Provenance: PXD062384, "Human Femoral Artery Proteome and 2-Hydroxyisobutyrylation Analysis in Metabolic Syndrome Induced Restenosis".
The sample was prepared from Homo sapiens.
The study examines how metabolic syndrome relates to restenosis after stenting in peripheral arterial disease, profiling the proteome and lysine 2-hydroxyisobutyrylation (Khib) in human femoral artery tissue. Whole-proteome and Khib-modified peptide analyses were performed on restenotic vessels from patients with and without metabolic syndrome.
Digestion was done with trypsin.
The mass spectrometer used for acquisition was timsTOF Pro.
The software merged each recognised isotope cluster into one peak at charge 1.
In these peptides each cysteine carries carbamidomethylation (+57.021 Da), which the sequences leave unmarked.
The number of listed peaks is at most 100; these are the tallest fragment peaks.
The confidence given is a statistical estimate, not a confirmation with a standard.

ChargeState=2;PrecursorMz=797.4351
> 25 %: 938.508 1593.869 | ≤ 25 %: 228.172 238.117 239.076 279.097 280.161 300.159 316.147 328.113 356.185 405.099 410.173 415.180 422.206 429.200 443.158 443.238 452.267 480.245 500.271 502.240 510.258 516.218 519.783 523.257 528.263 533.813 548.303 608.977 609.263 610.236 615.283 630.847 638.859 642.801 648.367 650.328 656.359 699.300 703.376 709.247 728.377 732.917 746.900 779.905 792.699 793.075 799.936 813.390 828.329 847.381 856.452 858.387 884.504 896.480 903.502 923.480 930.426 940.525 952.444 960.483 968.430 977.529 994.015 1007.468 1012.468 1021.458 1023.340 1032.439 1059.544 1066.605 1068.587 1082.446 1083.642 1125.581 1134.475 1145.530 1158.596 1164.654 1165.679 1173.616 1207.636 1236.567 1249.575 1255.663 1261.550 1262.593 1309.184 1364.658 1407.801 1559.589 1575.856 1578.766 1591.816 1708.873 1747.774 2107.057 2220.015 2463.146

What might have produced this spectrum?
EGLEVKPILNYYR
Probability correct: 0.99
Also possible: none in contention

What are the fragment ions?
b(3) = 300.159, b(4) = 429.200, a(5) = 500.271, b(5)-H2O = 510.258, b(5) = 528.263, y(8)^2 = 533.813, y(4) = 615.283, y(10)-H2O^2 = 638.859, b(6) = 656.359, y(5) = 728.377, y(12)^2 = 732.917, y(7) = 938.508, y(8) = 1066.605, y(9) = 1165.679, y(11) = 1407.801, precursor = 1593.869

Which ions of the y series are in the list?
y4, y5, y7, y8, y9, y11 and y12.

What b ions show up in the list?
b3, b4, b5 and b6.

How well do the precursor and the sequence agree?
The expected m/z is 797.4354, making the error -0.4 ppm.

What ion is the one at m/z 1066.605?
At m/z 1066.605: y(8), corresponding to the last 8 residues (KPILNYYR), charge 1+.